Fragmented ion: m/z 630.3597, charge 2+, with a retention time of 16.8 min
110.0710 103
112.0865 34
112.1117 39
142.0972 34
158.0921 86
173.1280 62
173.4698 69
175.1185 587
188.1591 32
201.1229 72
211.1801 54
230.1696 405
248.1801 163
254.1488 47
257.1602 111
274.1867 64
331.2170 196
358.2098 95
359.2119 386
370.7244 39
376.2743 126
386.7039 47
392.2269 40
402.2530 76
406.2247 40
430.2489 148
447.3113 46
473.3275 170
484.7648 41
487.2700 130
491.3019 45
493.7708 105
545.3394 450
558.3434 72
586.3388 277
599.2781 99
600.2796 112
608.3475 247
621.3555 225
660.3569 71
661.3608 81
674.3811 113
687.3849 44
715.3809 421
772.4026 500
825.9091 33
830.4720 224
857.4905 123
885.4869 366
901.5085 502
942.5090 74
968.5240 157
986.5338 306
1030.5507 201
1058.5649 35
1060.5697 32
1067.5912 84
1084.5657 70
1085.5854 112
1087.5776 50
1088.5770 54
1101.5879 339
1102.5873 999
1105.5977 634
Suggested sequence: (tmt)-EAGVEGLTVR
Probability: 99%
PTMs: a TMT 6/10/11-plex tag on the N-terminus | Precursor error: -2.8 ppm | Intensity explained: 58% | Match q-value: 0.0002 | Neutral mass: 1258.705 Da
Assigned peaks:
m/z 175.1185: y1
m/z 274.1867: y2
m/z 545.3394: y5
m/z 674.3811: y6
m/z 830.4720: y8
m/z 901.5085: y9
m/z 359.2119: b1
m/z 430.2489: b2
m/z 487.2700: b3
m/z 586.3388: b4
m/z 715.3809: b5
m/z 772.4026: b6
m/z 885.4869: b7
m/z 986.5338: b8
m/z 158.0921: y1-NH3
m/z 257.1602: y2-NH3
m/z 358.2098: y3-NH3
m/z 968.5240: b8-H2O
m/z 1067.5912: b9-H2O
m/z 331.2170: a1
m/z 402.2530: a2
m/z 558.3434: a4
m/z 687.3849: a5
m/z 857.4905: a7
m/z 621.3555: precursor-H2O++
m/z 173.1280: internal TV-CO
m/z 201.1229: internal TV
m/z 112.0865: R-NH3 immonium
m/z 230.1696: whole tag

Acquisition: Organism: Thermochaetoides thermophila. Sample conditions: strain: CGMCC 3.17990; material: mycelium; medium: CCM medium; time: 3 days growth; temperature: 30, 50 and 55 °C mixed in one TMT set; fraction: 9. Protease: trypsin. Measured on Q Exactive Plus (HCD).